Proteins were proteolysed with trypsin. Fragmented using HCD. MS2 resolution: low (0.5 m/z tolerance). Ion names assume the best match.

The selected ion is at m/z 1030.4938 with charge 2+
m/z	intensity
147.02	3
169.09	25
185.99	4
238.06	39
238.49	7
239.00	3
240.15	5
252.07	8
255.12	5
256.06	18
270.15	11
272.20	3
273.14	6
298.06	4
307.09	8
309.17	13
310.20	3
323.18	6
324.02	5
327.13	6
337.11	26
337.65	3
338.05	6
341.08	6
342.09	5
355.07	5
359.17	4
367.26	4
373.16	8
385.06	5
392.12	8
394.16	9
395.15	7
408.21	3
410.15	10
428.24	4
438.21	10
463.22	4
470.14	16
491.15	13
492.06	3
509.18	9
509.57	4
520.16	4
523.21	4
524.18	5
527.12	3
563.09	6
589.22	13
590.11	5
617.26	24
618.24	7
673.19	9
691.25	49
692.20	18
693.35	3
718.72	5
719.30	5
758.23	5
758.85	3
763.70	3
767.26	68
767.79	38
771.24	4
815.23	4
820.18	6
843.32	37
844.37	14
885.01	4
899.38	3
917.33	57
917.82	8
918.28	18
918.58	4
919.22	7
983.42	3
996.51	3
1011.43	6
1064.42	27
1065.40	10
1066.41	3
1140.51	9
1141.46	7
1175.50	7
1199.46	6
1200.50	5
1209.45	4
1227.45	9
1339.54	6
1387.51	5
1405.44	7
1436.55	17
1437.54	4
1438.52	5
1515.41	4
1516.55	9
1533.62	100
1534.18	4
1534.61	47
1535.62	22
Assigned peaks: y1 +K = 147.02; y2 +C(+57.02) = 307.09; y3 +S = 394.16; y4 +E = 523.21; y6 +PA = 691.25; y7 +E = 820.18; y8 +P = 917.33; y9 +F = 1064.42; y11 +FQ = 1339.54; y12 +P = 1436.55; y13 +P = 1533.62; y13++ = 767.26; b3 +TAP = 270.15; b4 +A = 341.08; b5 +S = 428.24; b6 +V = 527.12; b10 = 996.51; y6-H2O = 673.19; y8-H2O = 899.38; y10-NH3 = 1175.50; y13-NH3 = 1516.55; b3-H2O = 252.07; b4-H2O = 323.18; b5-H2O = 410.15; b6-H2O = 509.18; y6 isotope = 692.20; y9 isotope = 1065.40; y12 isotope = 1437.54
Possible identities:
1. TAPASVPPFQFPEPAESC(+57.02)K (confidence 99%)
Intensity explained: 42%